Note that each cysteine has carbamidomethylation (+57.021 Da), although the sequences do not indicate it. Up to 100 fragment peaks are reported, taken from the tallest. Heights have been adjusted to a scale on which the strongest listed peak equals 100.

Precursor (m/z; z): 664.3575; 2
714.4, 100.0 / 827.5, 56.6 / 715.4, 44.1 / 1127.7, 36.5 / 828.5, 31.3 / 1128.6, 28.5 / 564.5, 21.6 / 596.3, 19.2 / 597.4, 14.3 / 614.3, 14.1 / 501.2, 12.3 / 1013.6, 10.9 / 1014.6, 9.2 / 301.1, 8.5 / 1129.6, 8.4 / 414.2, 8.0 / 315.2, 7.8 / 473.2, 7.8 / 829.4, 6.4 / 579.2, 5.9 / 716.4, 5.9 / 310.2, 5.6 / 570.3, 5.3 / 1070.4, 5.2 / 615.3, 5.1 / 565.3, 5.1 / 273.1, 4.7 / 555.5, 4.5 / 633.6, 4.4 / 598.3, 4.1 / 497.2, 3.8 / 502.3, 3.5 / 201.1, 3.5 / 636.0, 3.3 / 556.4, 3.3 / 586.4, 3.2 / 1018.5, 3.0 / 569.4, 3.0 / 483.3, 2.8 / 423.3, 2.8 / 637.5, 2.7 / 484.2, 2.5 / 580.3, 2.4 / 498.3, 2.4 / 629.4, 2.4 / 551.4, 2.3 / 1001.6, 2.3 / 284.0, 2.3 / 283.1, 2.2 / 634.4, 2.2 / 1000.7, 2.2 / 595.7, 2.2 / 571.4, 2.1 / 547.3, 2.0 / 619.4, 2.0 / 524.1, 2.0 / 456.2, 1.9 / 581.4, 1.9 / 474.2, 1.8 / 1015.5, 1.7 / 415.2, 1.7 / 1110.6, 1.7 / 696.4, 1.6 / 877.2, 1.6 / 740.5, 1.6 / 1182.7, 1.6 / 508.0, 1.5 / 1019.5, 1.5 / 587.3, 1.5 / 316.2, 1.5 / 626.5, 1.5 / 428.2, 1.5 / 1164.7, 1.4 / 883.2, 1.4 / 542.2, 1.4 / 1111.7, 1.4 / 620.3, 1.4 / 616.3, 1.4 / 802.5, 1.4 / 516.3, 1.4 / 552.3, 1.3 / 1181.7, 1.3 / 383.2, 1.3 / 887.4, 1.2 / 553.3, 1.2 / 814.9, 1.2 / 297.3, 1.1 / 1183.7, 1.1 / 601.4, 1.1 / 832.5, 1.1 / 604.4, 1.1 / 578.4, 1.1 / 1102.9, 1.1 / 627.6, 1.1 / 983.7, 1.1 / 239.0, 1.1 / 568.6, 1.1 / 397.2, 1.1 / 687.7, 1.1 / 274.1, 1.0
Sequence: TVNWLGSFIYK
Estimated confidence: 0.99
Modifications: none; Formula: C65H94N14O16; Calculated monoisotopic mass: 1326.6972 Da; Matched intensity: 70%; Bond coverage: 7 of 10; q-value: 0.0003; Species: Mesomycoplasma hyopneumoniae; Neutral mass: 1326.700 Da; Order not fixed by the main ion series: T1-V2, G6-S7, Y10-K11
Annotated peaks:
b2	201.1
y2	310.2
b3	315.2
y7++	414.2
y3	423.3
a4	473.2
b4-H2O	483.3
b4	501.2
b4 iso1	502.3
y9++	564.5
y4	570.3
y4 iso1	571.4
a5	586.4
b5-H2O	596.3
b5	614.3
b5 iso1	615.3
y6	714.4
y6 iso1	715.4
y7	827.5
y7 iso1	828.5
b9-H2O	1000.7
b9-NH3	1001.6
y8	1013.6
b9	1018.5
b9 iso1	1019.5
y9	1127.7
y9 iso1	1128.6

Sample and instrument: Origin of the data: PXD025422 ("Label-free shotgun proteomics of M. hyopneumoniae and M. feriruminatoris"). The study covers Mesomycoplasma hyopneumoniae 232 and Mycoplasma feriruminatoris. Whole-proteome label-free shotgun comparison of a slow-growing mycoplasma (M. hyopneumoniae) and a fast-growing one (M. feriruminatoris) to study proteome features linked to growth rate. Cells of each species were grown in their own medium, lysed with urea or SDS buffer, with two biological replicates per condition and species. Conditions of this sample: strain: 232; material: cells; medium: Hayflick medium without glucose with 0.5% sodium pyruvate; time: 48 h growth. The protease here was trypsin. Run on LTQ Orbitrap Velos, fragmented with CID. Fragment m/z values are accurate only to about 0.5.